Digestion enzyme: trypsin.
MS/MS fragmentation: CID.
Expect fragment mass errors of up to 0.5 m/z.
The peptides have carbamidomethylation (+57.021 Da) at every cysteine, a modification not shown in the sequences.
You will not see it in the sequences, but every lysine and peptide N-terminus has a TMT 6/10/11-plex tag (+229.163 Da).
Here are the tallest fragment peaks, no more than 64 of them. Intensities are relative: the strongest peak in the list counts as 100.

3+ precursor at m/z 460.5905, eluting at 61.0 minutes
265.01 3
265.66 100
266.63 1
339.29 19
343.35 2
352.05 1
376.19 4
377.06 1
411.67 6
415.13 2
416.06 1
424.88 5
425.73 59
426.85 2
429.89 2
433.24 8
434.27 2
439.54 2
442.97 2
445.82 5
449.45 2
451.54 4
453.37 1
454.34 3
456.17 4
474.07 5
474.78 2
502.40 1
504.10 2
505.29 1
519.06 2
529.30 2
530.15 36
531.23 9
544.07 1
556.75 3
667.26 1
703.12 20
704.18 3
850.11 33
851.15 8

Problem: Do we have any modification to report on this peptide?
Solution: Nope.

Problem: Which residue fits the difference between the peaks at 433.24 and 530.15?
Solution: Gap of 96.91 observed, consistent with residue mass 97.05 for proline (P).

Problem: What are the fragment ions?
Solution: 376.19 -> y1, 433.24 -> y2, 530.15 -> y3, 265.66 -> y3^2, 339.29 -> y4^2, 703.12 -> b5, 850.11 -> b6, 425.73 -> b6^2, 456.17 -> b2-18, 377.06 -> y1 iso1, 434.27 -> y2 iso1, 531.23 -> y3 iso1, 704.18 -> b5 iso1, 851.15 -> b6 iso1

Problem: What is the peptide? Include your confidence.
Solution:
* EDASAFPGK (confident)

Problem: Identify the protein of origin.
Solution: FHF complex subunit HOOK interacting protein 2A (Fhip2a, Q8CDM8), residues 346 to 354.

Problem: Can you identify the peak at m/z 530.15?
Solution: The peak at m/z 530.15 is the ion y3, which here means the last 3 residues (PGK), charge 1+.

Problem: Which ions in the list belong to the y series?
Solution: y1, y2, y3 and y4.

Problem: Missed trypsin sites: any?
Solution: None were missed.